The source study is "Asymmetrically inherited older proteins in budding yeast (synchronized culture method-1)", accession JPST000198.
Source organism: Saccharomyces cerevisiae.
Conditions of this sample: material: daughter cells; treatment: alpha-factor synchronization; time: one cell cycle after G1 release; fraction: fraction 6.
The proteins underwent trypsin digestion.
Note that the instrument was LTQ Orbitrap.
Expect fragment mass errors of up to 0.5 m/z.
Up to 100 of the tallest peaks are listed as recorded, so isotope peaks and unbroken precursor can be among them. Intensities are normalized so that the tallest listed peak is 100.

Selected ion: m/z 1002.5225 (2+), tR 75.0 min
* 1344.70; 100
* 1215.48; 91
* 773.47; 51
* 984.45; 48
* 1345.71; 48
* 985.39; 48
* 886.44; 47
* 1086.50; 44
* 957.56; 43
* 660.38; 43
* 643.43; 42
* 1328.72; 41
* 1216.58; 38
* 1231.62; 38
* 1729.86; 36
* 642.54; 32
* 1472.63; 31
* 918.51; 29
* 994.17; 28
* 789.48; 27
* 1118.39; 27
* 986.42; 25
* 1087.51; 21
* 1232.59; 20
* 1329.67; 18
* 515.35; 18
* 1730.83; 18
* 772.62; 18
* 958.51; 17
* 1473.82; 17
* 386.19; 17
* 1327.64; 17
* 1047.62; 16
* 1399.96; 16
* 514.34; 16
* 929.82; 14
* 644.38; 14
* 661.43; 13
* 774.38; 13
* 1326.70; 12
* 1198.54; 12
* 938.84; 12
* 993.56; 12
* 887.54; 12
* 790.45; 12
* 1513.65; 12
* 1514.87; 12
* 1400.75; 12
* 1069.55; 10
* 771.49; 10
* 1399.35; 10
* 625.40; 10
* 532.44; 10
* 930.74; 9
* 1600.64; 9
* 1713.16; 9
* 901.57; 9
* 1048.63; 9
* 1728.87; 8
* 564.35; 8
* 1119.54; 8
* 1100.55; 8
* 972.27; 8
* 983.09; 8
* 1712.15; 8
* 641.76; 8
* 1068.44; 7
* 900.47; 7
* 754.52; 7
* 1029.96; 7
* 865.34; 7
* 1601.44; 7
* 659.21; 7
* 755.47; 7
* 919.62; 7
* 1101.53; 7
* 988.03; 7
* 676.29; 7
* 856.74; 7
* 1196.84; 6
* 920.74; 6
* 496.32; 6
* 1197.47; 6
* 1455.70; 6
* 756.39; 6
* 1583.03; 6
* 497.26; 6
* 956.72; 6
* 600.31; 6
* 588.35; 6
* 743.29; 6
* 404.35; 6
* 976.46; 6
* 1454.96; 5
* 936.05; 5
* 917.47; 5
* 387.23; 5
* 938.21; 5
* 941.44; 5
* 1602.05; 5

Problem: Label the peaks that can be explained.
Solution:
m/z 386.19: y3-H2O
m/z 404.35: y3
m/z 514.34: y4-H2O
m/z 532.44: y4
m/z 588.35: b5-NH3
m/z 659.21: b6-NH3
m/z 660.38: y5
m/z 661.43: y5 13C
m/z 676.29: b6
m/z 771.49: b7-H2O
m/z 773.47: y6
m/z 774.38: y6 13C
m/z 789.48: b7
m/z 790.45: b7 13C
m/z 886.44: y7
m/z 887.54: y7 13C
m/z 900.47: b8-H2O
m/z 901.57: b8-NH3
m/z 918.51: b8
m/z 919.62: b8 13C
m/z 957.56: y8
m/z 958.51: y8 13C
m/z 993.56: precursor-H2O 2+
m/z 1047.62: b9
m/z 1048.63: b9 13C
m/z 1068.44: y9-H2O
m/z 1069.55: y9-NH3
m/z 1086.50: y9
m/z 1087.51: y9 13C
m/z 1100.55: b10-H2O
m/z 1118.39: b10
m/z 1119.54: b10 13C
m/z 1197.47: y10-H2O
m/z 1198.54: y10-NH3
m/z 1215.48: y10
m/z 1216.58: y10 13C
m/z 1231.62: b11
m/z 1232.59: b11 13C
m/z 1326.70: b12-H2O
m/z 1327.64: b12-NH3
m/z 1328.72: y11
m/z 1329.67: y11 13C
m/z 1344.70: b12
m/z 1345.71: b12 13C
m/z 1399.96: y12
m/z 1455.70: b13-NH3
m/z 1472.63: b13
m/z 1473.82: b13 13C
m/z 1513.65: y13
m/z 1600.64: b14
m/z 1601.44: b14 13C
m/z 1728.87: y15
m/z 1729.86: b15
m/z 1730.83: b15 13C

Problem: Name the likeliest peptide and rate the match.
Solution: KFSQNAIEEALIQQEQK (prob. 99%)

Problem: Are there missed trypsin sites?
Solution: Total missed: 1 (after K1).